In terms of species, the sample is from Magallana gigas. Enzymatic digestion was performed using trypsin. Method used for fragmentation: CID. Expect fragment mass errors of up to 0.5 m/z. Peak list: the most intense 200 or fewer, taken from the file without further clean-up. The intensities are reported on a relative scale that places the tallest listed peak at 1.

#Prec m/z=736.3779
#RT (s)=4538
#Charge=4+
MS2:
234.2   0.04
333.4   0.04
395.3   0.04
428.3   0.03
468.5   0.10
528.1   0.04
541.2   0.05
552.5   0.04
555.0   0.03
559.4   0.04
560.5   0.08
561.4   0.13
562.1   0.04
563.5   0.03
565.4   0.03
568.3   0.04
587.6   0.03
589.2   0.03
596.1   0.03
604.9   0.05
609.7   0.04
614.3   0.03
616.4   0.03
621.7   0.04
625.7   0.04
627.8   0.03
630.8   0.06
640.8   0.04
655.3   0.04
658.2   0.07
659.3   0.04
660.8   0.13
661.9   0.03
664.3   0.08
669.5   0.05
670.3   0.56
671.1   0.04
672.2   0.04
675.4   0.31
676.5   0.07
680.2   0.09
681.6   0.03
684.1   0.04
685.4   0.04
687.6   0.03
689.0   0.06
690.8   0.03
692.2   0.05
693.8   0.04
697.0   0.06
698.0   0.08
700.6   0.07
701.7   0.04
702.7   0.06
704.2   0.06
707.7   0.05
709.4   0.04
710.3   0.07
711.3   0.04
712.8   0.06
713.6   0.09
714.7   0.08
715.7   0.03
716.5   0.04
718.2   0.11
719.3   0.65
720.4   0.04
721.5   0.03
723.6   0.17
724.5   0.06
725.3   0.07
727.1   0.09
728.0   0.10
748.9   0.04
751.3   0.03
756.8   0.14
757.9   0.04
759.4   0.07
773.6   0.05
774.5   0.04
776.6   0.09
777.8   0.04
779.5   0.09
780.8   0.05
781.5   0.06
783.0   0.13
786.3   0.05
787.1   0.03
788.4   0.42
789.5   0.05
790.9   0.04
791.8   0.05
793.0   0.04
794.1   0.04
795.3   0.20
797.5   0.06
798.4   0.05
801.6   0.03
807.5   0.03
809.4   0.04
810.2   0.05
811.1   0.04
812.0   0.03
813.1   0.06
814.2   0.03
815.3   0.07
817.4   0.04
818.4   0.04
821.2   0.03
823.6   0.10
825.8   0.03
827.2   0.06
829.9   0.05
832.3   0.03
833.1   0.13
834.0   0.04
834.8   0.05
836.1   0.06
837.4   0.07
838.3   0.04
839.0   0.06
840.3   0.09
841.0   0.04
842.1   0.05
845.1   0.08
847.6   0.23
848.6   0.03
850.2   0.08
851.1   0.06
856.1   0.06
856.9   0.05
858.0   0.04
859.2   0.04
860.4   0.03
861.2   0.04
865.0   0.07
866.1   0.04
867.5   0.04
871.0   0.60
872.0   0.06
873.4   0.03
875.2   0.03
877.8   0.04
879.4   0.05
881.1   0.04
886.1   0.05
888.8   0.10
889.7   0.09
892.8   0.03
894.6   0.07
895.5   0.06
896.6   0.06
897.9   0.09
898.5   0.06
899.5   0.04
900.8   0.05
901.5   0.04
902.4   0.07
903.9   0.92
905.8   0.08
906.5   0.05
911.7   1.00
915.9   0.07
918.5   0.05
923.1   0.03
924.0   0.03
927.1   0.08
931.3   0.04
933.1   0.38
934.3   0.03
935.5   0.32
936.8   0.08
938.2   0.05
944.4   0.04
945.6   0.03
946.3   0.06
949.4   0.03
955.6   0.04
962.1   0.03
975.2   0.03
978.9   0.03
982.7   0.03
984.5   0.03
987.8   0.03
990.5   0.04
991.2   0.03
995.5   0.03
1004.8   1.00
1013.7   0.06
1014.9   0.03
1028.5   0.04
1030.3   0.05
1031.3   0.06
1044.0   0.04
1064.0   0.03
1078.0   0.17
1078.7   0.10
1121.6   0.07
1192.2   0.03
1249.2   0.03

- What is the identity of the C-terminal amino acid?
  Lysine, written K.

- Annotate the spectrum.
  234.2	y2
675.4	y6
788.4	y7
935.5	y8
468.5	y8++
1121.6	y9
561.4	y9++
823.6	b8
783.0	b14++
847.6	b15++
911.7	b16++
1004.8	b17++
670.3	b17+++
1078.0	b18++
719.3	b18+++
756.8	b19+++
795.3	b20+++
833.1	b21+++
871.0	b22+++
903.9	b23+++
933.1	b24+++
723.6	b13-H2O++
676.5	y6 isotope
789.5	y7 isotope

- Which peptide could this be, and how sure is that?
  LHFLASPGDHLQFTEQWFIDNIVSK (99%)

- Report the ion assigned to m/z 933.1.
  m/z 933.1 is b24+++: the first 24 residues (LHFLASPGDHLQFTEQWFIDNIVS), charge 3+.

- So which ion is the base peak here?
  m/z 911.7 is labelled b16++, which refers to the first 16 residues (LHFLASPGDHLQFTEQ), charge 2+.